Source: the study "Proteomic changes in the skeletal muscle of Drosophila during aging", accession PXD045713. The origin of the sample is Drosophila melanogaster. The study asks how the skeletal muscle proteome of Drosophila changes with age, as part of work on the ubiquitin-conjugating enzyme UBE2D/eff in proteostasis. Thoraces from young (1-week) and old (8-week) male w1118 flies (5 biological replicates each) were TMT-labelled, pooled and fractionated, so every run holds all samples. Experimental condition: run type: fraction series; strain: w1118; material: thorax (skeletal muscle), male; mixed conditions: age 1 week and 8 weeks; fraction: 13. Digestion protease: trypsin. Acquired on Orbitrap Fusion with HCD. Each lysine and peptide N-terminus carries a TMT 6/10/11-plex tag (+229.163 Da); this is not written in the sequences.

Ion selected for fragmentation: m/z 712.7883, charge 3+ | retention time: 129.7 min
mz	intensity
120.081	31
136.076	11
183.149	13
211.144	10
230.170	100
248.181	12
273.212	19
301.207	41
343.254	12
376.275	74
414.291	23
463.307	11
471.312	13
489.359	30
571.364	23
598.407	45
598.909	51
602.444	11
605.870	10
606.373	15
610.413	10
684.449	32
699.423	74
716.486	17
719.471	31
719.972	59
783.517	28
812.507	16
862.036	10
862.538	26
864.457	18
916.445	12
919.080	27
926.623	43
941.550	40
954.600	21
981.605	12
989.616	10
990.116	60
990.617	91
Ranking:
#1 AIGLDLELRPINLLK - 0.99
Mass error: -0.8 ppm; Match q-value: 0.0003; Observed mass: 2135.343 Da; Stretches of unproven order: L4-D5, L8-R9, P10-I11
Fragment assignments: 183.15 [internal-PI-CO], 211.14 [internal-PI], 230.17 [intact tag], 273.21 [a1+], 301.21 [b1+], 376.28 [y1+], 414.29 [b2+], 471.31 [b3+], 489.36 [y2+], 598.41 [y8++], 598.91 [y8++ M+1], 602.44 [y3+], 605.87 [b9++], 699.42 [b5+], 716.49 [y4+], 719.47 [y10++], 812.51 [b6+], 862.04 [y13++], 926.62 [y6+], 941.55 [b7+]